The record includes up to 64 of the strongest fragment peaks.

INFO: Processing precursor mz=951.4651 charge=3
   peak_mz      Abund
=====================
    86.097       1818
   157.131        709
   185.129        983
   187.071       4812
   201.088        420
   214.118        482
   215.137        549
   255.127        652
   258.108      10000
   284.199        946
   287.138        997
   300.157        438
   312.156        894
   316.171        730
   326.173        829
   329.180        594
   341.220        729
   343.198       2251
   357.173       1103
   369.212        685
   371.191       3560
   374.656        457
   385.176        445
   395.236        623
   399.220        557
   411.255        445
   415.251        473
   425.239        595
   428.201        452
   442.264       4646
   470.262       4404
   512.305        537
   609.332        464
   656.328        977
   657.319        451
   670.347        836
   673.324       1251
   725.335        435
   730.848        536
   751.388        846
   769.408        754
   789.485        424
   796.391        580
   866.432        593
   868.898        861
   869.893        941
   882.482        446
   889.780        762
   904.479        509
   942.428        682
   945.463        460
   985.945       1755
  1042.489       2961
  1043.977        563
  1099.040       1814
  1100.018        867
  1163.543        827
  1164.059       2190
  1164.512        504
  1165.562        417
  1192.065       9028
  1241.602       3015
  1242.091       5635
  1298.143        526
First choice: GEALVGELISFFEDYYDDFTIRPR (0.99)
Mods: none
Protein's organism: Haloferax mediterranei
Ions assigned: 258.108 (b3); 1192.065 (y19++); 187.071 (b2); 442.264 (a5); 470.262 (b5); 371.191 (b4); 1241.602 (y20++); 1042.489 (y16++); 343.198 (a4); 86.097 (immonium L/I); 1099.040 (y17++); 985.945 (y15++); 673.324 (y10++); 185.129 (internal AL); 656.328 (b7); 284.199 (internal ALV); 868.898 (y13++); 751.388 (b8-H2O); 1163.543 (y18++); 769.408 (b8); 341.220 (internal ALVG); 942.428 (y14++); 395.236 (y6++); 399.220 (internal LVGE); 215.137 (internal TI); 730.848 (y11++); 1298.143 (y21++); 945.463 (precursor-H2O+++); 882.482 (b9); 300.157 (internal GEL); 789.485 (y6); 201.088 (internal EA); 1165.562 (y9-NH3)

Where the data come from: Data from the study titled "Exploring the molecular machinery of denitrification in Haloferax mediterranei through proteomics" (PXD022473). Sample species: Haloferax mediterranei ATCC 33500. Proteins were proteolysed with trypsin. Fragmentation type: CID.